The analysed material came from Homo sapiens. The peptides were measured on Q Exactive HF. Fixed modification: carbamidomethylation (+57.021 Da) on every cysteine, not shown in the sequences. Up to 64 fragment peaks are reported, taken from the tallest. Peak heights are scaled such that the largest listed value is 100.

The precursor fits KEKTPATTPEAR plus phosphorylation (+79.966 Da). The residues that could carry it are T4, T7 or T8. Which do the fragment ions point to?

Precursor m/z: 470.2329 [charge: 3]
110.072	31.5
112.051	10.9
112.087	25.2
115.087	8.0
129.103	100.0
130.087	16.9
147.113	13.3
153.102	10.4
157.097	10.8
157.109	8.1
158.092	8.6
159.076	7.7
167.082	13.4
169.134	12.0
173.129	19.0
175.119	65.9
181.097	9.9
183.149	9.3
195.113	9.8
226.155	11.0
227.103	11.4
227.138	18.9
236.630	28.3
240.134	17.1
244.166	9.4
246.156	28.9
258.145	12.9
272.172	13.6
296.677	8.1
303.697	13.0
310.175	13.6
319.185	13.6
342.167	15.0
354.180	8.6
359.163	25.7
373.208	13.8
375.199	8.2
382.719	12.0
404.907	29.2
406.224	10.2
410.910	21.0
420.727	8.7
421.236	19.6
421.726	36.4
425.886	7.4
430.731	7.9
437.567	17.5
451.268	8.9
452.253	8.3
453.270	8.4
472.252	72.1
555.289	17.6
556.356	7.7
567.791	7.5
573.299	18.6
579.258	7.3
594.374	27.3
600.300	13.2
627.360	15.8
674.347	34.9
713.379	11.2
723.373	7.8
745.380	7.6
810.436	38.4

T4 carries the modification: KEKT(+79.97)PATTPEAR. Ion(s) y8++ at 421.726, y6 at 674.347 and y7 at 745.380: match for T4, no match for T7. Putting the modification on T4 matches y8++ at 421.726, y5 at 573.299 and y6 at 674.347; putting it on T8 does not.

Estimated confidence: near certain
Matched peaks: {"imm. R-NH3": 112.087, "y1-H2O": 157.109, "y1-NH3": 158.092, "y1": 175.119, "y4++": 236.630, "b2-H2O": 240.134, "y2": 246.156, "b2": 258.145, "b6-H3PO4++": 319.185, "y3": 375.199, "y8++": 421.726, "y4": 472.252, "y5-H2O": 555.289, "y5": 573.299, "y6": 674.347, "y7": 745.380}